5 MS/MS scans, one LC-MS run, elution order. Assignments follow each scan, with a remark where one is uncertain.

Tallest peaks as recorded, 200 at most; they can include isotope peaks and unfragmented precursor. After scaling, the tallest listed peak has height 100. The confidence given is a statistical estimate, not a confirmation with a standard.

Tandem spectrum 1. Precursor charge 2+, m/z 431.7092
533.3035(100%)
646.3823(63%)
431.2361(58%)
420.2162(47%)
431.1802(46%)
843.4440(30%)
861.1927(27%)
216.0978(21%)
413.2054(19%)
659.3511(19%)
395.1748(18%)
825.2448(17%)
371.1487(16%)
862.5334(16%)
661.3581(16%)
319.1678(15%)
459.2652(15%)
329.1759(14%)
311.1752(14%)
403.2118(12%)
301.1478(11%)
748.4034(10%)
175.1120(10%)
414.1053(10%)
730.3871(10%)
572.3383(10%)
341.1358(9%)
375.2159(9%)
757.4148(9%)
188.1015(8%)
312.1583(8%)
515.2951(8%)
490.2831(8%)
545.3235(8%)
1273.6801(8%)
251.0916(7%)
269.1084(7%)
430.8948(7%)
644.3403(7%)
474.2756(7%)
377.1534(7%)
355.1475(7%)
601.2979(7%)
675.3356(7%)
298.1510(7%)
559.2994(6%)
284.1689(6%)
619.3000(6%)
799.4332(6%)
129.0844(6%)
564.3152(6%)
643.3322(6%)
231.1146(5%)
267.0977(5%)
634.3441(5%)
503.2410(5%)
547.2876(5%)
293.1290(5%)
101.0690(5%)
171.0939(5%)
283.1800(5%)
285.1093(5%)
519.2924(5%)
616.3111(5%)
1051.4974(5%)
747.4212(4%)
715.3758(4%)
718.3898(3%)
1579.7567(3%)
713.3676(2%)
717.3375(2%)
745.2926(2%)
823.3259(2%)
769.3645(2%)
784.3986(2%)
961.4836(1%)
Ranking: unassigned

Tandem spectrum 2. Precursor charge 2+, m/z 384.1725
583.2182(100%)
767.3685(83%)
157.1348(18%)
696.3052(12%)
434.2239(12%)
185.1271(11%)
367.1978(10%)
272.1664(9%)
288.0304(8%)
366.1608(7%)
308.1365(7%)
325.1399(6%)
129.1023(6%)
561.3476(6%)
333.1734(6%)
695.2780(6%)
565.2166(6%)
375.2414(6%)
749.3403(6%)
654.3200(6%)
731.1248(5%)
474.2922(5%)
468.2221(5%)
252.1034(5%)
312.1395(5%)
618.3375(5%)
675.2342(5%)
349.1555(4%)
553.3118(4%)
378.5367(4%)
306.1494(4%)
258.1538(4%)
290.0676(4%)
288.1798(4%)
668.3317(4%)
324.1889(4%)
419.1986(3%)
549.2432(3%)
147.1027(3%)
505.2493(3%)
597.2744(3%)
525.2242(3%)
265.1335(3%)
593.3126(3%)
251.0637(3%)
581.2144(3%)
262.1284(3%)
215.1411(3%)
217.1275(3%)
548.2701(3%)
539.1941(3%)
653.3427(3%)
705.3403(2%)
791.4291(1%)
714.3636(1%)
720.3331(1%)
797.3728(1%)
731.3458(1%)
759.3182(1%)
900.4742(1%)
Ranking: {"ALC(+45.99)TGEK": "70%"}
Assigned peaks:
y3	333.1734
y4	434.2239
y5	583.2182
y6	696.3052
b2	185.1271
y1-H2O	129.1023
y5-H2O	565.2166
a2	157.1348

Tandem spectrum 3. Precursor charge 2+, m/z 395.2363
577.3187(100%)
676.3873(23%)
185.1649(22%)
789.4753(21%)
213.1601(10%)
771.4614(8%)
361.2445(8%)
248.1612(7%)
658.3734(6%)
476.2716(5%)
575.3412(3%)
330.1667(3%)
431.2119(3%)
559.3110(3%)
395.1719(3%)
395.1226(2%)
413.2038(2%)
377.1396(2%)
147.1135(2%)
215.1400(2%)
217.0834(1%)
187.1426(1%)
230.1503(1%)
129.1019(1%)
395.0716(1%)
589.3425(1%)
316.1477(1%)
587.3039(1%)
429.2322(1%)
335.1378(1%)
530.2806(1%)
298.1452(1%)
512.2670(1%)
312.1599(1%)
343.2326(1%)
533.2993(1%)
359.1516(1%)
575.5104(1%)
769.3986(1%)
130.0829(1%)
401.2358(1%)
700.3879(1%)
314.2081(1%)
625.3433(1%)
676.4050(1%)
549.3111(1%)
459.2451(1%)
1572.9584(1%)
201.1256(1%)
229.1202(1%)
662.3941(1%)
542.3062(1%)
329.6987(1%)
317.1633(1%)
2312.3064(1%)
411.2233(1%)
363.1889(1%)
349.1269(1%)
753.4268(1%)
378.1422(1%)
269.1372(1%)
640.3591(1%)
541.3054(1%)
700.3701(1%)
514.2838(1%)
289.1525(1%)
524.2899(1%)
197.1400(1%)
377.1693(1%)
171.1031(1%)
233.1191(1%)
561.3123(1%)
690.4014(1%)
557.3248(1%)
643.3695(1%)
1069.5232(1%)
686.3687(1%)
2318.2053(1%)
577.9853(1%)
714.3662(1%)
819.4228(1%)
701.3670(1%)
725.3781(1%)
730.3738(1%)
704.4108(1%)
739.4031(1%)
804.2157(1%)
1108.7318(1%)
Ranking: {"LVTDLTK": "98%"}
Assigned peaks:
y1	147.1135
y2	248.1612
y3	361.2445
y4	476.2716
y5	577.3187
y6	676.3873
b2	213.1601
b3	314.2081
b4	429.2322
b6	643.3695
y1-H2O	129.1019
y2-H2O	230.1503
y3-H2O	343.2326
y4-NH3	459.2451
y5-H2O	559.3110
y6-H2O	658.3734
b4-H2O	411.2233
a2	185.1649
parent	789.4753
int. LT-CO	187.1426
int. VT	201.1256
int. LT	215.1400
int. TD	217.0834
int. DL	229.1202
int. VTD	316.1477
int. TDL	330.1667
int. TDLT	431.2119

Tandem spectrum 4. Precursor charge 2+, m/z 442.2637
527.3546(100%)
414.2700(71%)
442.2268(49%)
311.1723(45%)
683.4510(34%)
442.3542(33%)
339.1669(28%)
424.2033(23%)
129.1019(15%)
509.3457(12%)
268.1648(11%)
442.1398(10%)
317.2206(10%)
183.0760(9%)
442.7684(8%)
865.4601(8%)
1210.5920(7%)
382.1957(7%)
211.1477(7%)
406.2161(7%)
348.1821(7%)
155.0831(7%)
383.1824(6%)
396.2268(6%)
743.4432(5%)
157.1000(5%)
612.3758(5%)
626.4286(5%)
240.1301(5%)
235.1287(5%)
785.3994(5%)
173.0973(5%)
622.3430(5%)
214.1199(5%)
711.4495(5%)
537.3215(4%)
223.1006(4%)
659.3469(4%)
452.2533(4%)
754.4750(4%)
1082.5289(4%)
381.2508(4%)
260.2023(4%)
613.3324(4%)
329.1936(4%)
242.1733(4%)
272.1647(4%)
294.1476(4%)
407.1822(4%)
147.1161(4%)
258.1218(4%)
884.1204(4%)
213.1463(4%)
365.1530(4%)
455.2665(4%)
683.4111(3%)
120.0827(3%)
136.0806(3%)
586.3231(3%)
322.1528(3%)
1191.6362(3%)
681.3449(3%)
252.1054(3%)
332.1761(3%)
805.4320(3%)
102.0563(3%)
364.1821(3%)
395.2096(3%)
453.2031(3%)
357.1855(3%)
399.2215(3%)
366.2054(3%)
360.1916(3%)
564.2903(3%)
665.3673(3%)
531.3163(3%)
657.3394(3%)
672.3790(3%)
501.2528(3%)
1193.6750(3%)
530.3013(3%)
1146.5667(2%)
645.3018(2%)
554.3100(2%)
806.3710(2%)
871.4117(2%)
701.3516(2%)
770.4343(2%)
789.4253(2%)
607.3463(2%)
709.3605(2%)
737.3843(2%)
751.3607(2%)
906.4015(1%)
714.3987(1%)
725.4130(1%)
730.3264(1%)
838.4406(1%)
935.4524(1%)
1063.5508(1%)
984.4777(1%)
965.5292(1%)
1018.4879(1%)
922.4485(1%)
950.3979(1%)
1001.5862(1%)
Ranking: unassigned

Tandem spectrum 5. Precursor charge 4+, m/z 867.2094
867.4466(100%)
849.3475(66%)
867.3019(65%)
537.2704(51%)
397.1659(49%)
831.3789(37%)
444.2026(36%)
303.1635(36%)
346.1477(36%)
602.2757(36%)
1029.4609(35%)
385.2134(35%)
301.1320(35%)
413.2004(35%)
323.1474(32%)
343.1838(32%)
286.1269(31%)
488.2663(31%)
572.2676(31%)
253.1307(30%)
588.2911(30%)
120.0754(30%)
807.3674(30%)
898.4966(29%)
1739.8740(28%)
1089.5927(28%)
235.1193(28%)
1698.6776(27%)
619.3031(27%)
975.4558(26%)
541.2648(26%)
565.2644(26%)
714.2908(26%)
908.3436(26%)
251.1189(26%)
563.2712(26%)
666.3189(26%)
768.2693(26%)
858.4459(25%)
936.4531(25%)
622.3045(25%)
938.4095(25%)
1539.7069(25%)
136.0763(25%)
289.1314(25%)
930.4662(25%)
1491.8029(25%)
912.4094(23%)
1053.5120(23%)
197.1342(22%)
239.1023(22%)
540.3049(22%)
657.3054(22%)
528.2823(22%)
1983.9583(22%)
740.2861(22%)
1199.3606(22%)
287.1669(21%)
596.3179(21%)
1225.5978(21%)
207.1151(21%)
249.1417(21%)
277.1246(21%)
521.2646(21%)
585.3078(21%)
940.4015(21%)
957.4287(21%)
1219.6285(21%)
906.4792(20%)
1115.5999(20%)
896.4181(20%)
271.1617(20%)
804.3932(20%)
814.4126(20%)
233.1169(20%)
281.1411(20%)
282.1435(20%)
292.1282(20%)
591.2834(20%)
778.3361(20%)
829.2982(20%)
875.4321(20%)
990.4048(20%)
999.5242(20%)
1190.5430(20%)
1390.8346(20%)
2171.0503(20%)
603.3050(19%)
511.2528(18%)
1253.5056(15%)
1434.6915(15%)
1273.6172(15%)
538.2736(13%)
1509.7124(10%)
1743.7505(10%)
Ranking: none found

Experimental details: The sample was taken from Saccharomyces cerevisiae. Proteolysis was carried out with trypsin. The instrument was TripleTOF 5600.